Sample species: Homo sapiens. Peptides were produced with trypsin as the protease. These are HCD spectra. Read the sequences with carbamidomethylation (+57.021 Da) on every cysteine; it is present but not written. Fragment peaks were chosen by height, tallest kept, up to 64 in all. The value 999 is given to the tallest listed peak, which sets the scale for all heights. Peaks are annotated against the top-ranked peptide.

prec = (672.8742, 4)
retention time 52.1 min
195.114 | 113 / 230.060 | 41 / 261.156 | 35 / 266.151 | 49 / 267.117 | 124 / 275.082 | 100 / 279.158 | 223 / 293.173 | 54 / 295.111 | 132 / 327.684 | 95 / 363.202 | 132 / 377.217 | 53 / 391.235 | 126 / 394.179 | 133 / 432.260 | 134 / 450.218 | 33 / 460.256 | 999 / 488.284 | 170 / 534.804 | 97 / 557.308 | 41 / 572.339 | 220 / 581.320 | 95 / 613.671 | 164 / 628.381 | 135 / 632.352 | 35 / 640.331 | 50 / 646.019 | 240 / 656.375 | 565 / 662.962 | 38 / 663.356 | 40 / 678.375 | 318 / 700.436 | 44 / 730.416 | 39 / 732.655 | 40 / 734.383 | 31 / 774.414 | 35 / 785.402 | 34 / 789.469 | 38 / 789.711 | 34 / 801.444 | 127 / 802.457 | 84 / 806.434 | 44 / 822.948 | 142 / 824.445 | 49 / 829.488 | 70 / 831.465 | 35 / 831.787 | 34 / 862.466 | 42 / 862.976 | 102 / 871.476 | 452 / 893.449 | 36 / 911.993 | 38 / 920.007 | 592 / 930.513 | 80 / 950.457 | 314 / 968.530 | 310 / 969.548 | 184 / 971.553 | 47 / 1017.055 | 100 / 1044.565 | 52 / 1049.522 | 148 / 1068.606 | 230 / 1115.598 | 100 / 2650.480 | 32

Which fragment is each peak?
261.156 y2 +NK | 572.339 y5 +PTL | 700.436 y6 +K | 829.488 y7 +E | 930.513 y8 +T | 1044.565 y9 +N | 1115.598 y10 +A | 774.414 y14(2+) | 822.948 y15(2+) +P | 871.476 y16(2+) +P | 581.320 y16(3+) | 920.007 y17(2+) +P | 613.671 y17(3+) | 968.530 y18(2+) +P | 646.019 y18(3+) | 1017.055 y19(2+) +P | 678.375 y19(3+) | 831.465 y24(3+) | 391.235 b4 | 488.284 b5 +P | 656.375 b7 +PA | 862.466 y16-H2O(2+) | 862.976 y16-NH3(2+) | 628.381 a7 | 195.114 int(PP) | 266.151 int(PPA) | 363.202 int(PPPA) | 460.256 int(PPPPA) | 557.308 int(PPPPAP)

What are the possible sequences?
PVPPPPAPPPPPTFALANTEKPTLNK
ID confidence: secure, 99%